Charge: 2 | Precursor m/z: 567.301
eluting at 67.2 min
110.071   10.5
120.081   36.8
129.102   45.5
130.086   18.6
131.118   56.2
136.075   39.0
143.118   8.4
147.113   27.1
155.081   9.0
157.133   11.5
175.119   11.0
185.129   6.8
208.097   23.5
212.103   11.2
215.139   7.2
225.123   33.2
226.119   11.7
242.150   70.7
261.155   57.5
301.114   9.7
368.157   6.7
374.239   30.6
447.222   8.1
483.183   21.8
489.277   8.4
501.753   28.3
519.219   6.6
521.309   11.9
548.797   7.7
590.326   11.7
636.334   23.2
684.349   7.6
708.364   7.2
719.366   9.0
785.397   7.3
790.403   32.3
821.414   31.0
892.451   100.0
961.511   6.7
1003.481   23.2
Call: IQAGQDFLNK
Conf.: confident
Molecular formula: C50H80N14O16; Calculated mass: 1132.5877 Da; Explained intensity: 61%; Backbone bonds with an ion: 7 of 9; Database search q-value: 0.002; Observed mass: 1132.587 Da; Stretches of unproven order: I1-Q2, G4-Q5
Fragment ions:
ion	m/z
immonium F	120.081
y1-H2O	129.102
y1-NH3	130.086
y1	147.113
b2-NH3	225.123
b2	242.150
y2	261.155
GQD internal	301.114
y3	374.239
y9-H2O++	501.753
y4	521.309
y5	636.334
y7	821.414
y8	892.451
y9-NH3	1003.481

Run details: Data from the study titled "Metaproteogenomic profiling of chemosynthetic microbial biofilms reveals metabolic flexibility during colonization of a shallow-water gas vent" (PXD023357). The sample: organism: microbial mat metagenome (Epsilon- and Gammaproteobacteria); material: filamentous microbial biofilm; setting: shallow-water marine gas vent, about 3 m depth; extract: total protein, Laemmli buffer and urea, in-gel trypsin digest; method: label-free nanoLC-MS/MS, C18, Q Exactive HF, data-dependent acquisition. Proteins were subjected to digestion with trypsin.